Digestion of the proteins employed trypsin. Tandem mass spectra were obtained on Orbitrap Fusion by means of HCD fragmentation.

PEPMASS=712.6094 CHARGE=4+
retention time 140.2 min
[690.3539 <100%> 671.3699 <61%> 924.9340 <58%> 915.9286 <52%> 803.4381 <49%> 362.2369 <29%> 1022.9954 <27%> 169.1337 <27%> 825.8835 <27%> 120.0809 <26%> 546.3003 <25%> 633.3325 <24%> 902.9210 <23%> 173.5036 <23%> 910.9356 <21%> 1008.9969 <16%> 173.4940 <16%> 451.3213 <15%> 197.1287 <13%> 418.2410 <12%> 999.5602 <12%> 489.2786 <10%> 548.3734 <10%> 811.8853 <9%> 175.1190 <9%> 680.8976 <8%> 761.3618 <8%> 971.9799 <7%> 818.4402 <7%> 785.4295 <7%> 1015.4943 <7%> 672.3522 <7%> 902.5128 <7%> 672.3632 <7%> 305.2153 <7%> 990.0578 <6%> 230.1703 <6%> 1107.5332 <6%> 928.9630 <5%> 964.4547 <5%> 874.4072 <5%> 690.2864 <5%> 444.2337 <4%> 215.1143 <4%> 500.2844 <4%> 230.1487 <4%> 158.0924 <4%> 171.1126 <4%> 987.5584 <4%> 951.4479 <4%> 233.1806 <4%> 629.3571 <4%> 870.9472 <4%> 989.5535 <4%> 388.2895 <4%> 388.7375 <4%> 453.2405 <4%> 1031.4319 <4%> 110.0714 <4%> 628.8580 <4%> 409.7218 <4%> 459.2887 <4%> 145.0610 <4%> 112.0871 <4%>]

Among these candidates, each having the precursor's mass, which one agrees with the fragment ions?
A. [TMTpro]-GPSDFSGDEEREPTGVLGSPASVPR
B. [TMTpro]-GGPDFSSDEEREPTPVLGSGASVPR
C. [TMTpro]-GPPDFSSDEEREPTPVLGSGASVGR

Best fit: C
Totals of matched b and y ions: 3 for A, 2 for B and 23 for C.

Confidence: 99%
Matched peaks: [(112.0871, "Imm-R-NH3"), (120.0809, "Imm-F"), (145.0610, "int(GS)"), (158.0924, "y1-NH3"), (169.1337, "int(PV-CO)"), (171.1126, "int(LG)"), (175.1190, "y1"), (197.1287, "int(PV)"), (215.1143, "y2-NH3"), (305.2153, "whole tag"), (362.2369, "b1"), (418.2410, "y4"), (459.2887, "b2"), (489.2786, "y5"), (500.2844, "y11^2"), (546.3003, "y6"), (633.3325, "y7"), (671.3699, "b4"), (690.3539, "y8"), (761.3618, "b11^2"), (785.4295, "y9-H2O"), (803.4381, "y9"), (818.4402, "b5"), (825.8835, "b12^2"), (870.9472, "y17^2"), (874.4072, "b13^2"), (902.5128, "y10"), (915.9286, "b14-H2O^2"), (924.9340, "b14^2"), (964.4547, "b15-H2O^2"), (971.9799, "y19^2"), (999.5602, "y11"), (1015.4943, "y20^2"), (1022.9954, "b16^2"), (1107.5332, "b8")]